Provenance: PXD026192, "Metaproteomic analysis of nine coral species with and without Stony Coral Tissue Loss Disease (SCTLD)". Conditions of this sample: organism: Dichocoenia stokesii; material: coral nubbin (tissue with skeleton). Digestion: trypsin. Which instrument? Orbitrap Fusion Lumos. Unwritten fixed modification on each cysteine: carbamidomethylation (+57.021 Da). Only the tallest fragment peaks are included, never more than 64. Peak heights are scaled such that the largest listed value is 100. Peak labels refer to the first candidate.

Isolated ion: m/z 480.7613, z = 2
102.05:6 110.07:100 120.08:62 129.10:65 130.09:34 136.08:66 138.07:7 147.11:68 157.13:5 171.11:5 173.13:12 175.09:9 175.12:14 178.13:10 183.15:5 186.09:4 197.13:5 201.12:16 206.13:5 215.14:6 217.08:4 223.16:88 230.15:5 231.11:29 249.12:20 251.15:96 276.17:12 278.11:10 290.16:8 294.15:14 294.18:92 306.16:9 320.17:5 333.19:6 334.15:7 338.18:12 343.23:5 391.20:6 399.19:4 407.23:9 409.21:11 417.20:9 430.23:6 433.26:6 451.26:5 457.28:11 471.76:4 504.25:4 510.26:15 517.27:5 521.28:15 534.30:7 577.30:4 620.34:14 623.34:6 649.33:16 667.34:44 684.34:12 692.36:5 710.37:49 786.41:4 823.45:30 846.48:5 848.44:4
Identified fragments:
110.07 → imm(H)
251.15 → b2
294.18 → y2
223.16 → a2
147.11 → y1
129.10 → y1-H2O
120.08 → imm(F)
710.37 → y6
667.34 → b6
130.09 → y1-NH3
823.45 → y7
201.12 → LS internal
649.33 → b6-H2O
510.26 → y4
276.17 → y2-H2O
173.13 → LS-CO internal
338.18 → b3
409.21 → y3
417.20 → SLTD internal
534.30 → b5-H2O
215.14 → LT internal
623.34 → y5
391.20 → y3-H2O
433.26 → b4-H2O
197.13 → LT-H2O internal
451.26 → b4
320.17 → b3-H2O
692.36 → y6-H2O
471.76 → precursor-H2O++
217.08 → TD internal
ID: HLSLTDFK
Probability: 99%
Modified residues: none
Calculated monoisotopic mass: 959.5076 Da
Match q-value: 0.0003
Neutral mass: 959.508 Da
Order not shown by the fragments: none